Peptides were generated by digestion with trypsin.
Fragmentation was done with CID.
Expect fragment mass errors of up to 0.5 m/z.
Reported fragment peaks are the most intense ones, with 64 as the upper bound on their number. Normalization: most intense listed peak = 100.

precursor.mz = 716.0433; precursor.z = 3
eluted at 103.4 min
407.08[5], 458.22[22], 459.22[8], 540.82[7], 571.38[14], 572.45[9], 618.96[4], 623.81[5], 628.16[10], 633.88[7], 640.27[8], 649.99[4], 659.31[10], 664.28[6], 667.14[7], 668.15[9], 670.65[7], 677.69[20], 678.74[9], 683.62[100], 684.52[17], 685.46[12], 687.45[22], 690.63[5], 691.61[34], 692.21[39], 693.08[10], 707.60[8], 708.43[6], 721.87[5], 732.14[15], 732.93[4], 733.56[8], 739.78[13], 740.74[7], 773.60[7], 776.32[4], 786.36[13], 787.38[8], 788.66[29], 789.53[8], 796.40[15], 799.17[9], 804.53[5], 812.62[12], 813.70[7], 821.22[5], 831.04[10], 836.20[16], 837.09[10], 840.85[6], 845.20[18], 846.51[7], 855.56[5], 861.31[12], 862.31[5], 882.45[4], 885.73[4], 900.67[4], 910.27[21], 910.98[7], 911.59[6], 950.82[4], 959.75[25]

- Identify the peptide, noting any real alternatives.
  1. LDVFTRPAS(ph)PGLQLLPWR - near certain, 99%

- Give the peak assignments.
  - y3, 458.22
- y3 isotope, 459.22
- y4, 571.38
- b12-H3PO4++, 618.96
- b12++, 668.15
- precursor-H3PO4+++, 683.62
- b13++, 732.14
- b14-H3PO4++, 739.78
- y13++, 786.36
- b14++, 788.66
- y6, 812.62
- y6 isotope, 813.70
- b15++, 845.20
- y15-H3PO4++, 861.31
- b8, 900.67
- y15++, 910.27
- y16++, 959.75

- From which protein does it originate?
  RelA-associated inhibitor (Ppp1r13l, Q5I1X5), residues 271 to 288.

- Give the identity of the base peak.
  The ion at m/z 683.62 is precursor-H3PO4+++, corresponding to the whole peptide after loss of phosphoric acid.